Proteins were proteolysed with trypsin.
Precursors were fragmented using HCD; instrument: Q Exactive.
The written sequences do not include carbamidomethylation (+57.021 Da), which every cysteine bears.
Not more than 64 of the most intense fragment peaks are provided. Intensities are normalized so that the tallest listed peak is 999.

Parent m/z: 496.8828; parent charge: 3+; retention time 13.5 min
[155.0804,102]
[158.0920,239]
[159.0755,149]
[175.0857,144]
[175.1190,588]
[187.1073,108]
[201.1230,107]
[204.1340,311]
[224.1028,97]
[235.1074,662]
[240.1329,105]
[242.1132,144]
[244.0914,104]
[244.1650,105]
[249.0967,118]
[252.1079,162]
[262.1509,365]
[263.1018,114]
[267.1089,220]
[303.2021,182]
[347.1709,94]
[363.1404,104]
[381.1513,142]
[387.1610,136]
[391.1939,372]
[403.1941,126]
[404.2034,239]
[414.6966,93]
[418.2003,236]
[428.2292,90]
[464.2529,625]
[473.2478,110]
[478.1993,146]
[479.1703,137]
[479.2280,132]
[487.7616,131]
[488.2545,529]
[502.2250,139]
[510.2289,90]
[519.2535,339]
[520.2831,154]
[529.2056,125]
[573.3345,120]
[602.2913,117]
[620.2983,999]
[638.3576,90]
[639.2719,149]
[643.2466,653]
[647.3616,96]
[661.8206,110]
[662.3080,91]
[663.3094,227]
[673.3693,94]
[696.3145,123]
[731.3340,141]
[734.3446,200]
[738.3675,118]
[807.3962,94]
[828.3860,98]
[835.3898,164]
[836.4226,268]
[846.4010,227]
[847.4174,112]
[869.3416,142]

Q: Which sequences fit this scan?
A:
#1 DFEHNPETQESR, probability 0.99

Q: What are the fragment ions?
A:
mz,ion
158.0920,y1-NH3
175.1190,y1
235.1074,a2
249.0967,internal-EH-H2O
252.1079,internal-HN
262.1509,y2
263.1018,b2
267.1089,internal-EH
363.1404,internal-EHN-H2O
381.1513,internal-EHN
391.1939,y3
414.6966,y7-H2O 2+
502.2250,y4-NH3
519.2535,y4
529.2056,b4
602.2913,y5-H2O
620.2983,y5
643.2466,b5
731.3340,y6-H2O
828.3860,y7-H2O
846.4010,y7
869.3416,b7